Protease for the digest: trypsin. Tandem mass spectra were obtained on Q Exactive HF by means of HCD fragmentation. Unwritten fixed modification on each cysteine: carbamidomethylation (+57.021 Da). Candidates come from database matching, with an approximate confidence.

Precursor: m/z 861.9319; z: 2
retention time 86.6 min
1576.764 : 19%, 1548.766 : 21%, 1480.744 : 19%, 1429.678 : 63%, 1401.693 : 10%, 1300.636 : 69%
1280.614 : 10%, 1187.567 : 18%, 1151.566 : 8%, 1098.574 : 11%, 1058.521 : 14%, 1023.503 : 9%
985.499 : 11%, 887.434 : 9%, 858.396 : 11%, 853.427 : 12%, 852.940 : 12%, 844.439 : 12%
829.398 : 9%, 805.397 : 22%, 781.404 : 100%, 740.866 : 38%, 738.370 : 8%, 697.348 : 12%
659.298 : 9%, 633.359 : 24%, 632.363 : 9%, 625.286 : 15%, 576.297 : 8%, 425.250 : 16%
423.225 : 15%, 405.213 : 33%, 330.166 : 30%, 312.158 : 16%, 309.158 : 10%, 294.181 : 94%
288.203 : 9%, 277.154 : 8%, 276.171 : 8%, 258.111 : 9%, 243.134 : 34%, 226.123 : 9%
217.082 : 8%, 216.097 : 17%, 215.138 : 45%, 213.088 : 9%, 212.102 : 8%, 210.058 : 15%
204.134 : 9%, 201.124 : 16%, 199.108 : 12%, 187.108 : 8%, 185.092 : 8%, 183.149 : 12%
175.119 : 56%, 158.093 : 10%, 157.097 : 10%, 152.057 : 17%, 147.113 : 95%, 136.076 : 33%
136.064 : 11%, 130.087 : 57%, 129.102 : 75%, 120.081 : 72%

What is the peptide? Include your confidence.
IESLEQRELSDEFK, probability 99%

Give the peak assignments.
ion	m/z
y1	147.113
y2	294.181
y1-18	129.102
imm. F	120.081
b11	1300.636
b12	1429.678
y1-17	130.087
a2	215.138
y12(2+)	740.866
b2	243.134
y3-18	405.213
b3	330.166
y13(2+)	805.397
y12	1480.744
b13	1576.764
b3-18	312.158
int SL	201.124
y5	625.286
y3	423.225
precursor-18(2+)	852.940
y11(2+)	697.348
precursor-17(2+)	853.427
b9	1098.574
b8	985.499
y10	1280.614
a12	1401.693
int EQ	258.111
y8	1023.503
int ES	217.082
y6	738.370
y9(2+)	576.297
y2-18	276.171
y2-17	277.154
y9	1151.566

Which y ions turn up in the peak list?
y1, y2, y3, y5, y6, y8, y9, y10, y11, y12 and y13.

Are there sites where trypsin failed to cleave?
Yes, 1; the enzyme did not cut after R7.

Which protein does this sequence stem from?
Vitellogenin-5 (vit-5, P06125, Caenorhabditis elegans), residues 91 to 104.

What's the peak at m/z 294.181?
m/z 294.181 is y2: the last 2 residues (FK), charge 1+.